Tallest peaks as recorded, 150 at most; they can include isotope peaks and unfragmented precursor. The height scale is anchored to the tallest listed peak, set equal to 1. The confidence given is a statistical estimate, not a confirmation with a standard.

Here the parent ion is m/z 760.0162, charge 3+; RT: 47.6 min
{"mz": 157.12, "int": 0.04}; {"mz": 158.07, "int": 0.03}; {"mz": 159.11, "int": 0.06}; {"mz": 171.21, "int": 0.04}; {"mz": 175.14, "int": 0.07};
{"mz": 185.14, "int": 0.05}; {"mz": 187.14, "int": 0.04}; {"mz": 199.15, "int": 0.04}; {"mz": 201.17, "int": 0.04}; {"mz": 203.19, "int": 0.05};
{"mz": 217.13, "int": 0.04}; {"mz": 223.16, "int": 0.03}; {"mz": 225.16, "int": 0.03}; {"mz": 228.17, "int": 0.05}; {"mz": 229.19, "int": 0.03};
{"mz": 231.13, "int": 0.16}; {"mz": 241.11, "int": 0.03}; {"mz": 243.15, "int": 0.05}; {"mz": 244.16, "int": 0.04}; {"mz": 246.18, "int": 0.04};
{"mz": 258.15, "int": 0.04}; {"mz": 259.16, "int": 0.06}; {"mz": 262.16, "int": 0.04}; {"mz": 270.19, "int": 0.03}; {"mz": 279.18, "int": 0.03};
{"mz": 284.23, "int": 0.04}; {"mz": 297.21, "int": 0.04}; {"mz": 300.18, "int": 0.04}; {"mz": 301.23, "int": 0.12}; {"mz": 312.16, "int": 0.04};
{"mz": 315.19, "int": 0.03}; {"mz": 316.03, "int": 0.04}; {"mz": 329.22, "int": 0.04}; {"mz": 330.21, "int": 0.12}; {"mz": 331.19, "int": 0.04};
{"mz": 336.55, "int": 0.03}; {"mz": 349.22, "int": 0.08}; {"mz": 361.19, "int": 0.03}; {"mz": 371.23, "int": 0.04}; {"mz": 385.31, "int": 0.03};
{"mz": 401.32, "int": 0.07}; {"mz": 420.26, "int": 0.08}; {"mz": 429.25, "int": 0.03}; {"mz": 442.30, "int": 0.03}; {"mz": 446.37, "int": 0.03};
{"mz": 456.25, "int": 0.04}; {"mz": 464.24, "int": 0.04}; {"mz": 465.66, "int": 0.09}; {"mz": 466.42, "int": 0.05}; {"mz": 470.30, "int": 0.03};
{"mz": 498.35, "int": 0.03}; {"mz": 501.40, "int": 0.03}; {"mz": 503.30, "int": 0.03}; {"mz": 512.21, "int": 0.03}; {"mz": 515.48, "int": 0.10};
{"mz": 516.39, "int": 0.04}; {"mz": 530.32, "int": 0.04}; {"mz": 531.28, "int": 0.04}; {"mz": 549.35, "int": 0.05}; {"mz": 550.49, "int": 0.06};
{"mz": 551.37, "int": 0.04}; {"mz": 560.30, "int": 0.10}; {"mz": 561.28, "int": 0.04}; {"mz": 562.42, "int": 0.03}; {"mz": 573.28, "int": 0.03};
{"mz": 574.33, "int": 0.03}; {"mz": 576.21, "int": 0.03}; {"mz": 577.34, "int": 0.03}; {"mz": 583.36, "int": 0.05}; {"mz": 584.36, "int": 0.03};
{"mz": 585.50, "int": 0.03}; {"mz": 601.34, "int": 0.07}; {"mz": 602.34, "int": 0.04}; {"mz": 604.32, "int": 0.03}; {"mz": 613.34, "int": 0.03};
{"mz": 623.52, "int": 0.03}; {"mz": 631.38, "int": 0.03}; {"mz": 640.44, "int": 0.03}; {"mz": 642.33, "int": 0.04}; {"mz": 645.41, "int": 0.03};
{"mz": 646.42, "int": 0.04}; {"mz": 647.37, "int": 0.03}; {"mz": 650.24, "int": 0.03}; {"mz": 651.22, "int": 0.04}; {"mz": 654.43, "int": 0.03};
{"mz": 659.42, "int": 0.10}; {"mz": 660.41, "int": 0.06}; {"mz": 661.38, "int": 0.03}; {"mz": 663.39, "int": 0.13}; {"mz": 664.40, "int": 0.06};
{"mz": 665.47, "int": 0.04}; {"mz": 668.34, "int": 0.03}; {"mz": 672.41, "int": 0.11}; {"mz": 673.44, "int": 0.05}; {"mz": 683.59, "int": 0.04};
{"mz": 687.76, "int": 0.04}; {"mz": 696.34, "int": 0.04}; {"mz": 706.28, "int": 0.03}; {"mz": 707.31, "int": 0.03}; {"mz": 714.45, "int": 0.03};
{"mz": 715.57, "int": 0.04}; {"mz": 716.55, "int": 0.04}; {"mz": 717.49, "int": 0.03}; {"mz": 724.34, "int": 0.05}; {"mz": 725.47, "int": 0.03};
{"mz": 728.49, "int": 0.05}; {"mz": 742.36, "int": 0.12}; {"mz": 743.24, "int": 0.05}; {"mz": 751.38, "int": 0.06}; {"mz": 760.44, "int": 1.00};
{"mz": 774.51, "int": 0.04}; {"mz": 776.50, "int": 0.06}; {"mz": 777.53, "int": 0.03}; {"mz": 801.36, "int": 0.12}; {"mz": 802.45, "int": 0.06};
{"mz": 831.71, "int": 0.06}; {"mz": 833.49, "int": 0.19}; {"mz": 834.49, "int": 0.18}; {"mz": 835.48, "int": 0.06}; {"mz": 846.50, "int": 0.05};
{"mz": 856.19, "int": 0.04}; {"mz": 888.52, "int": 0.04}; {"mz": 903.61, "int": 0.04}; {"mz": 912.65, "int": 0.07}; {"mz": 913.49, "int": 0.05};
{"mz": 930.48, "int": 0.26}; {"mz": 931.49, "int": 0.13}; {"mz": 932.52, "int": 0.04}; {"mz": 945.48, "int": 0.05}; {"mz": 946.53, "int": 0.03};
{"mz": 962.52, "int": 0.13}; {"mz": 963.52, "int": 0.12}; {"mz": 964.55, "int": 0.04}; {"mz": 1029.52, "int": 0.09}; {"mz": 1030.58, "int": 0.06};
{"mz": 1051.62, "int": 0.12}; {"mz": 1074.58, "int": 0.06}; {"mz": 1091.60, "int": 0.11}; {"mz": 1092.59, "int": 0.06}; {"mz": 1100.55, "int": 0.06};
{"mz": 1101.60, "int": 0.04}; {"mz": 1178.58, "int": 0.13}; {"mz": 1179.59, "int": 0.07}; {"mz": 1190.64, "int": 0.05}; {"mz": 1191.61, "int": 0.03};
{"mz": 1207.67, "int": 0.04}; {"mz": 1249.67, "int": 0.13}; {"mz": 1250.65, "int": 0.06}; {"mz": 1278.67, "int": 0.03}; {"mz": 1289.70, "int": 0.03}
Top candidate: HSAFSAAEEVASEEGLNEASSR, 99%
Mods: none | Molecular formula: C93H144N28O39 | Error: +5.4 ppm | Backbone bonds with an ion: 18 of 21 | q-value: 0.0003 | Taxon: Trypanosoma brucei | Measured neutral mass: 2277.027 Da
Explained peaks:
| m/z | ion |
|---|---|
| 175.14 | y1 |
| 225.16 | b2 |
| 262.16 | y2 |
| 301.23 | b6 2+ |
| 349.22 | y3 |
| 420.26 | y4 |
| 515.48 | b10 2+ |
| 530.32 | b5 |
| 531.28 | y5-H2O |
| 549.35 | y5 |
| 583.36 | b6-H2O |
| 601.34 | b6 |
| 663.39 | y6 |
| 664.40 | y6 iso1 |
| 672.41 | b7 |
| 673.44 | b7 iso1 |
| 776.50 | y7 |
| 777.53 | y7 iso1 |
| 801.36 | b8 |
| 802.45 | b8 iso1 |
| 833.49 | y8 |
| 930.48 | b9 |
| 931.49 | b9 iso1 |
| 945.48 | y9-NH3 |
| 946.53 | y9-NH3 iso1 |
| 962.52 | y9 |
| 1029.52 | b10 |
| 1030.58 | b10 iso1 |
| 1074.58 | y10-NH3 |
| 1091.60 | y10 |
| 1092.59 | y10 iso1 |
| 1100.55 | b11 |
| 1101.60 | b11 iso1 |
| 1178.58 | y11 |
| 1179.59 | y11 iso1 |
| 1249.67 | y12 |
| 1250.65 | y12 iso1 |

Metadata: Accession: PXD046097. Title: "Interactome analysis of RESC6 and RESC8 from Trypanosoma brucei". The sample was obtained from Trypanosoma brucei. Experimental condition: strain: procyclic form 29-13; material: mitochondrial extract; extract: streptavidin pulldown of biotinylated proteins; genotype: RESC6-TurboID, RESC14 RNAi. Proteolysis was carried out with trypsin. How were the spectra acquired? On Orbitrap Fusion Lumos, using HCD. Low-resolution MS/MS; allow 0.5 m/z on fragment masses.